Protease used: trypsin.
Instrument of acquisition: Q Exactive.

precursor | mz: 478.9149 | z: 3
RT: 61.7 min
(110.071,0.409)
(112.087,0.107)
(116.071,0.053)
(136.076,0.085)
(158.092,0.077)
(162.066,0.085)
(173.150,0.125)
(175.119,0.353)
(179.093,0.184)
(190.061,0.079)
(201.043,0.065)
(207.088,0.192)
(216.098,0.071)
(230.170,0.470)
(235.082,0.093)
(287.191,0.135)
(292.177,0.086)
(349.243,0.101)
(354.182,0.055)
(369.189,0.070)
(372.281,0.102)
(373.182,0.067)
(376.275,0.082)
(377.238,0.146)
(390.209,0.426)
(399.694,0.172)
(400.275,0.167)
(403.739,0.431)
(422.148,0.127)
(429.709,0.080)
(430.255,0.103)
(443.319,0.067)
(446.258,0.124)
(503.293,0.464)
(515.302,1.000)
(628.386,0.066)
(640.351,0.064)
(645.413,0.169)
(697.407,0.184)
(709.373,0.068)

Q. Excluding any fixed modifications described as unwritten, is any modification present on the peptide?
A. Yes, it bears a TMT 6/10/11-plex tag on the N-terminus and phosphorylation on S5.

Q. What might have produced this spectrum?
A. [+229.1629]-GLDIS[+79.9663]HISQR
Confidence: 99%
Runners-up: nothing close

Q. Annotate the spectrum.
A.
- imm(H), 110.071
- imm(R-NH3), 112.087
- y1-NH3, 158.092
- y1, 175.119
- SQ internal, 216.098
- tag ion, 230.170
- b1, 287.191
- a2, 372.281
- y3-NH3, 373.182
- y3, 390.209
- b2, 400.275
- prec-H3PO4^3+, 446.258
- y4, 503.293
- b3, 515.302
- b4, 628.386
- y5, 640.351
- b5-H3PO4, 697.407
- y6-H3PO4, 709.373

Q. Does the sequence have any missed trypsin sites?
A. None present.